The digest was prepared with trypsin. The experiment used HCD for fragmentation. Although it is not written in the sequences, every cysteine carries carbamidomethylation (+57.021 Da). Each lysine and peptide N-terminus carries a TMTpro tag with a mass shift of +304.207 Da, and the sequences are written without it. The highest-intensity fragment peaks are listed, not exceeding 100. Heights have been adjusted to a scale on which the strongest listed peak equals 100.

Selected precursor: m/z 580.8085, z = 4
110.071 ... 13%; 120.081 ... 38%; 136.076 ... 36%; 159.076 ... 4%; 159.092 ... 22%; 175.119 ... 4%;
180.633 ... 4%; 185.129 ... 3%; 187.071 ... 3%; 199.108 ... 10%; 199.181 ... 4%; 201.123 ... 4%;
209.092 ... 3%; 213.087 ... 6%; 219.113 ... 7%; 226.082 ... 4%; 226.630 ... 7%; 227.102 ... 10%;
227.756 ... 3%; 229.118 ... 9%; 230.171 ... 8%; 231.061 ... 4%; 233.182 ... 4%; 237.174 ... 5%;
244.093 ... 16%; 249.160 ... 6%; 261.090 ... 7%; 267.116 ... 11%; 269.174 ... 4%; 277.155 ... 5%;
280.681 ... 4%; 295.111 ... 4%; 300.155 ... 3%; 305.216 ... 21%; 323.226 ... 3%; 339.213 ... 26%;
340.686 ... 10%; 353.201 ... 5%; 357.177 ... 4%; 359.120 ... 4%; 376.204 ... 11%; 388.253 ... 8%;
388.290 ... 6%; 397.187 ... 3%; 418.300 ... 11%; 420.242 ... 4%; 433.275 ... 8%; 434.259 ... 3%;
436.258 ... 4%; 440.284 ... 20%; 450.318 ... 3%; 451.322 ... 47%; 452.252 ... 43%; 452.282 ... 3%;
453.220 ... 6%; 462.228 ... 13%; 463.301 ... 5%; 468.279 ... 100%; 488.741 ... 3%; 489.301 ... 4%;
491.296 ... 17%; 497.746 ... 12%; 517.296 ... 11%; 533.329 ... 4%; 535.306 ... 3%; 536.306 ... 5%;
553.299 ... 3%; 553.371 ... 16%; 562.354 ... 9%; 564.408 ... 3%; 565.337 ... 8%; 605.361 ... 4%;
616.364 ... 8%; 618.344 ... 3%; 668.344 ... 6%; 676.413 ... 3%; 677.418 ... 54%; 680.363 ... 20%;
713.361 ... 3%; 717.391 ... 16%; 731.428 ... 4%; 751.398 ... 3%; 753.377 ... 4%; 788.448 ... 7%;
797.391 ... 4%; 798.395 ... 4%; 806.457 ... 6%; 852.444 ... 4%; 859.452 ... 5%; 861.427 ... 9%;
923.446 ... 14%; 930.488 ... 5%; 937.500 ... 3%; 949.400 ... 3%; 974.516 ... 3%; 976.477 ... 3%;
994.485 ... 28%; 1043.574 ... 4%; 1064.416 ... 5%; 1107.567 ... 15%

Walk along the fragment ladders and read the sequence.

For the precursor at m/z 580.8085 in charge state 4+, the neutral mass is 2319.205 Da.

We read the y series from the C-terminus, starting from water plus a proton (19.018):
y1 451.322: +432.304 = K(+304.21)
y3 677.418: +226.096 = a gap, perhaps E + P
y4 806.457: +129.039 = E
y5 937.500: +131.043 = M
Difference between MH+ and the last y ion: 1382.71 = a stretch of undetermined residues

In the b series, reading runs from the N-terminus and begins at a proton (1.007):
b1 452.252: +451.245 = M(+15.99) with the terminal +304.21
b2 565.337: +113.085 = L/I
b3 680.363: +115.026 = D
b4 751.398: +71.035 = A
b6 923.446: +172.048 = a gap, perhaps D + G
b7 994.485: +71.039 = A
b8 1107.567: +113.082 = L/I

The complement of y 937.500 lies 276.15 from b 1107.567: a gap, perhaps L/I + Y

Together the steps give M(+15.99)LDA{172.048}AL{276.15}ME{226.096}K, with each open stretch written as its mass. Leu and Ile weigh the same, so both are written L.

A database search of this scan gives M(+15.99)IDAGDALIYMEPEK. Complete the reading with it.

- GD: calculated 172.048, observed 172.048
- IY: calculated 276.147, observed 276.15
- PE: calculated 226.095, observed 226.096
Its calculated mass is 2319.199 Da, and the precursor gives 2319.205.

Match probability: 99%
What each peak is: 136.076 -> imm. Y, 244.093 -> internal DAG, 300.155 -> internal IDA, 305.216 -> tag ion, 339.213 -> y3 2+, 357.177 -> internal IDAG, 359.120 -> internal DAGD, 451.322 -> y1, 452.252 -> b1, 562.354 -> y2-H2O, 565.337 -> b2, 616.364 -> b3-CH4SO, 677.418 -> y3, 680.363 -> b3, 751.398 -> b4, 788.448 -> y4-H2O, 806.457 -> y4, 859.452 -> b6-CH4SO, 923.446 -> b6, 930.488 -> b7-CH4SO, 937.500 -> y5, 976.477 -> b7-H2O, 994.485 -> b7, 1043.574 -> b8-CH4SO, 1107.567 -> b8